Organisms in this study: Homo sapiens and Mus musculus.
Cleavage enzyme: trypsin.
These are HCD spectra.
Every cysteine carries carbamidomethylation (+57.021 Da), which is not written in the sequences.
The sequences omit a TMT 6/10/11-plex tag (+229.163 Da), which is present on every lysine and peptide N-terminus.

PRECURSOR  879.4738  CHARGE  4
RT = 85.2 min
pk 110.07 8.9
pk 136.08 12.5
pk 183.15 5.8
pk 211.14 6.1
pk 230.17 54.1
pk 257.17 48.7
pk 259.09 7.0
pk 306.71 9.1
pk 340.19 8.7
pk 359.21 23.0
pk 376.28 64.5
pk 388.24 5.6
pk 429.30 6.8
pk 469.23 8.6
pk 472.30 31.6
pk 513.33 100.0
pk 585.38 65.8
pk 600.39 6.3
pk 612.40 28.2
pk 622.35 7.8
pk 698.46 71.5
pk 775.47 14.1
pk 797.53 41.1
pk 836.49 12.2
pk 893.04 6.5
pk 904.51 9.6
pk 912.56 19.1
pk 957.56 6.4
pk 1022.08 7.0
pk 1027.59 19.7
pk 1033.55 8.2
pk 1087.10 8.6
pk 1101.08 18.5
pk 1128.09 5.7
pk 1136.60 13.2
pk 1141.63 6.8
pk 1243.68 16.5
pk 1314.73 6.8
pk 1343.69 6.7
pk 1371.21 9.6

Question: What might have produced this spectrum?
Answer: EIILVDDNSDEEELKAPLEEYVHK, 0.99

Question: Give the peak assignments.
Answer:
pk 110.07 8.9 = imm(H)
pk 136.08 12.5 = imm(Y)
pk 183.15 5.8 = int PL-CO
pk 211.14 6.1 = int PL
pk 230.17 54.1 = tag ion
pk 257.17 48.7 = y2(2+)
pk 259.09 7.0 = int EE
pk 306.71 9.1 = y3(2+)
pk 340.19 8.7 = int PLE
pk 359.21 23.0 = b1
pk 376.28 64.5 = y1
pk 388.24 5.6 = y4(2+)
pk 429.30 6.8 = int KA
pk 469.23 8.6 = int PLEE
pk 472.30 31.6 = b2
pk 513.33 100.0 = y2
pk 585.38 65.8 = b3
pk 600.39 6.3 = int ELK
pk 612.40 28.2 = y3
pk 622.35 7.8 = y8(2+)
pk 698.46 71.5 = b4
pk 775.47 14.1 = y4
pk 797.53 41.1 = b5
pk 836.49 12.2 = y10(2+)
pk 893.04 6.5 = y11(2+)
pk 904.51 9.6 = y5
pk 912.56 19.1 = b6
pk 957.56 6.4 = y12(2+)
pk 1022.08 7.0 = y13(2+)
pk 1027.59 19.7 = b7
pk 1033.55 8.2 = y6
pk 1087.10 8.6 = ?
pk 1101.08 18.5 = b15(2+)
pk 1128.09 5.7 = b16-NH3(2+)
pk 1136.60 13.2 = b16(2+)
pk 1141.63 6.8 = b8
pk 1243.68 16.5 = y8
pk 1314.73 6.8 = y9
pk 1343.69 6.7 = b10
pk 1371.21 9.6 = ?

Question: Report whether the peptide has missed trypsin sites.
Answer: The peptide has 1, after K15.

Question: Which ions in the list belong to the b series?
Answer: b1, b2, b3, b4, b5, b6, b7, b8, b10, b15 and b16.

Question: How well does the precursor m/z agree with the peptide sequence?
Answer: The error is -1.1 ppm, given a calculated m/z of 879.4748.

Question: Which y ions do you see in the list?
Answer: y1, y2, y3, y4, y5, y6, y8, y9, y10, y11, y12 and y13.